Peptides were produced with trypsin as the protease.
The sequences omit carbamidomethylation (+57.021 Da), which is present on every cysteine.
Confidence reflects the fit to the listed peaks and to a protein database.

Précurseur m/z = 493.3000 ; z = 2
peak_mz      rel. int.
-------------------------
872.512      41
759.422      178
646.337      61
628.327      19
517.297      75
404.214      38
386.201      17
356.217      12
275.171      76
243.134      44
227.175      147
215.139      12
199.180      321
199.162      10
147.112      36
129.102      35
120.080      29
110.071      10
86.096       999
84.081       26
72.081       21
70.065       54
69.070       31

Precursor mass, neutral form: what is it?
984.585 Da, where the mass equals 2 times (m/z − 1.00728).

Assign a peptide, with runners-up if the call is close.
{"ILLELEGAK": "99%"}

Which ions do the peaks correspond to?
84.081 is imm K-NH3, 86.096 is imm L/I, 129.102 is y1-H2O, 147.112 is y1, 199.180 is a2, 215.139 is int LE-CO, 227.175 is b2, 243.134 is int LE, 275.171 is y3, 356.217 is int LLE, 386.201 is y4-H2O, 404.214 is y4, 517.297 is y5, 628.327 is y6-H2O, 646.337 is y6, 759.422 is y7, 872.512 is y8